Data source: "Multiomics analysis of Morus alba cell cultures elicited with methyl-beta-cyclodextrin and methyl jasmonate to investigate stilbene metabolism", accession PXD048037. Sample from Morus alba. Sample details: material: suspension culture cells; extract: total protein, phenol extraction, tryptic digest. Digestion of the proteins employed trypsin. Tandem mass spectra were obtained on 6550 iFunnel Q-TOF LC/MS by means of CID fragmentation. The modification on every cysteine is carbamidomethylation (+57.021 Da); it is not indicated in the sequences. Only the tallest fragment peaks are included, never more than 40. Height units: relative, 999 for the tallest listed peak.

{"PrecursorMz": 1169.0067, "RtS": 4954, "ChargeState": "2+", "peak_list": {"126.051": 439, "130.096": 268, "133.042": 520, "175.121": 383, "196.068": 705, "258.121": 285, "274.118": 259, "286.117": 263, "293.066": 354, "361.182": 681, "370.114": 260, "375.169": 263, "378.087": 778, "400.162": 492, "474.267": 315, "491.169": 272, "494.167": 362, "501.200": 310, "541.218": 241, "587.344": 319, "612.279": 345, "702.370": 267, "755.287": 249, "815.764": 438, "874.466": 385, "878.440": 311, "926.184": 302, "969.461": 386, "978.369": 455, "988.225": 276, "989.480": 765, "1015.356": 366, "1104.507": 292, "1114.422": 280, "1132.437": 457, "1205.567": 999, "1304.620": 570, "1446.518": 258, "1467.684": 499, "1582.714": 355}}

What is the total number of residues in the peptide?
It contains 20 residues.

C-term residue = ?
That is arginine (R).

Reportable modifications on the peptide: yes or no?
Negative.

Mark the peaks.
175.121 = y1+; 361.182 = y3+; 474.267 = y4+; 587.344 = y5+; 702.370 = y6+; 874.466 = y8+; 989.480 = y9+; 1104.507 = y10+; 1205.567 = y11+; 1304.620 = y12+; 1467.684 = y13+; 1582.714 = y14+; 378.087 = b3+; 491.169 = b4+; 755.287 = b6+; 1132.437 = b9+; 1015.356 = b8-H2O+; 1114.422 = b9-H2O+; 274.118 = internal CL; 375.169 = internal CLT; 133.042 = imm(C(cam))

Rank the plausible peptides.
1. GCCLTYDYVTDDATDLLGER [confident]

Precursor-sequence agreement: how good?
Calculation gives m/z 1169.0041, hence an error of +2.2 ppm.

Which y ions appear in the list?
y1, y3, y4, y5, y6, y8, y9, y10, y11, y12, y13 and y14.

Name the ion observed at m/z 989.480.
The peak at m/z 989.480 is y9+: the last 9 residues (DATDLLGER), charge 1+.